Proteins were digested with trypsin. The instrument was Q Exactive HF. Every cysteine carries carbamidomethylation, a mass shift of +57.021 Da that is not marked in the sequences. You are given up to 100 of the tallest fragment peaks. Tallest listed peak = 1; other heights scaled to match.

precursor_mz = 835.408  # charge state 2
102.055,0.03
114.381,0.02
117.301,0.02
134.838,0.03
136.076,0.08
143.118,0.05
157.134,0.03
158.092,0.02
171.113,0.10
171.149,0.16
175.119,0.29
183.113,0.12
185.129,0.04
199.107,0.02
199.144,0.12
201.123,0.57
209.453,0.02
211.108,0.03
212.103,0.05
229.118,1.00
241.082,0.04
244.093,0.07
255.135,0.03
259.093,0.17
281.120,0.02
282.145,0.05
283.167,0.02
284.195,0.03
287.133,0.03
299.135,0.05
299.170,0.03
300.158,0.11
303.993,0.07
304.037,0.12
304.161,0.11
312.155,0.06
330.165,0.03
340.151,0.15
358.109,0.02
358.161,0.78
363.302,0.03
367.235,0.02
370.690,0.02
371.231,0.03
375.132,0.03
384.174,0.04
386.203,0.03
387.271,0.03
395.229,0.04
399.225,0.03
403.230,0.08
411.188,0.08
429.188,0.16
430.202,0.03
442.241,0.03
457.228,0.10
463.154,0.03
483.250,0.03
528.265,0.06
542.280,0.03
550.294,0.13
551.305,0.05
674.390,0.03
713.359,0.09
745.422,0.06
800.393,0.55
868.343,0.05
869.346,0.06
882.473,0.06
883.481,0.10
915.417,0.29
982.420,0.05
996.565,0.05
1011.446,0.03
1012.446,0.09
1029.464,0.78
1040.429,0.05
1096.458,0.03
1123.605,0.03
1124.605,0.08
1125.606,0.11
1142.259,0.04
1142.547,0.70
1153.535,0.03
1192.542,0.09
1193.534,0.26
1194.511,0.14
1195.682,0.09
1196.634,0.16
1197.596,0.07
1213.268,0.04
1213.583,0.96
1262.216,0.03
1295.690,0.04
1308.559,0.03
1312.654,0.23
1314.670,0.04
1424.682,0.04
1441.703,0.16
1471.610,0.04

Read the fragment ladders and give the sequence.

Taking the precursor at m/z 835.408 with its charge of 2+, we get a neutral mass of 1668.801 Da.

y series, read from the C-terminus, beginning at water plus a proton (19.018):
y1 175.119: +156.101 = R
y2 304.161: +129.042 = E
y3 403.230: +99.069 = V
y4 550.294: +147.064 = F
y5 713.359: +163.065 = Y
y6 800.393: +87.034 = S
y7 915.417: +115.024 = D
y8 1029.464: +114.047 = N
y9 1142.547: +113.083 = L/I
y10 1213.583: +71.036 = A
y11 1312.654: +99.071 = V
y12 1441.703: +129.049 = E
Taking the last y ion from MH+ leaves 228.11 = a gap that may be D + L/I, or E + V, or M + P, or N + N (this step gives no order)

The b ladder begins at 1.007 (a proton) and is read from the N-terminus:
b2 229.118: +228.111 = a gap that may be D + L/I, or E + V, or M + P (this step gives no order)
b3 358.161: +129.043 = E
b4 457.228: +99.067 = V
b5 528.265: +71.037 = A

These singly charged ions give only part of the sequence: {228.111}EVALNDSYFVER. L is written for L/I.

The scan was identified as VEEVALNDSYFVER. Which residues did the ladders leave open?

VE weighs 228.111, for the gap of 228.111.
Total: 1668.800 Da calculated, 1668.801 Da from the precursor.

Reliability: very strong
Annotated peaks: imm. E at 102.055, imm. Y at 136.076, int(VA-CO) at 143.118, int(AL-CO) at 157.134, y_1-NH3 at 158.092, int(VA) at 171.113, y_1 at 175.119, int(AL) at 185.129, a_2 at 201.123, b_2-H2O at 211.108, b_2 at 229.118, int(EE-H2O) at 241.082, int(EE) at 259.093, int(EVA-H2O) at 282.145, int(VAL) at 284.195, y_2-NH3 at 287.133, int(ALN) at 299.170, int(EVA) at 300.158, y_2 at 304.161, a_3 at 330.165, b_3-H2O at 340.151, b_3 at 358.161, y_3-NH3 at 386.203, y_3 at 403.230, b_4 at 457.228, b_5 at 528.265, y_4 at 550.294, y_5 at 713.359, y_6 at 800.393, y_7 at 915.417, y_8-H2O at 1011.446, y_8 at 1029.464, y_9 at 1142.547, y_10 at 1213.583, y_11 at 1312.654, y_12 at 1441.703
Further peaks fit a co-eluting peptide: ADGMVAGAIHATADVLR (2+), giving b_3 at 244.093, b_4 at 375.132, y_3 at 387.271, y_7 at 745.422, y_8 at 882.473